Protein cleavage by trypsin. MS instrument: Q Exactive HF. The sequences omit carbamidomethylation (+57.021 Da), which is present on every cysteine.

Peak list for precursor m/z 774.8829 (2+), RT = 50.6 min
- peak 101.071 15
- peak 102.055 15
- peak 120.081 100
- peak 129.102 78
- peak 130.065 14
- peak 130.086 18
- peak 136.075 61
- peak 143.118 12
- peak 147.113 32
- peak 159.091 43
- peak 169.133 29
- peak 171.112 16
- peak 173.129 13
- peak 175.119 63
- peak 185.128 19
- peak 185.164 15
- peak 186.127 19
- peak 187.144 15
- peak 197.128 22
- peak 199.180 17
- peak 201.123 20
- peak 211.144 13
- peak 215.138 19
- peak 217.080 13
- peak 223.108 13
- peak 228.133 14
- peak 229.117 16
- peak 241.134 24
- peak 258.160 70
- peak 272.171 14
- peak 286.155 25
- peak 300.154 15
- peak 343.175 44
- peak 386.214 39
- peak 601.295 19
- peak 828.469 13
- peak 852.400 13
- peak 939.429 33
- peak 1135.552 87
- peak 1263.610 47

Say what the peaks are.
mz,ion
175.12,y1 +R
272.17,y2 +P
386.21,y3 +N
852.40,y7
939.43,y8 +S
1135.55,y10 +PV
1263.61,y12 +GA
286.16,b2 +WV
343.18,b3 +G
258.16,a2
169.13,internal PV-CO
197.13,internal PV
228.13,internal VGA
120.08,imm(F)
159.09,imm(W)

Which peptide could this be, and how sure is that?
1) WVGAPVSGFFDNPR - 99%

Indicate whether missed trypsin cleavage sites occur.
None.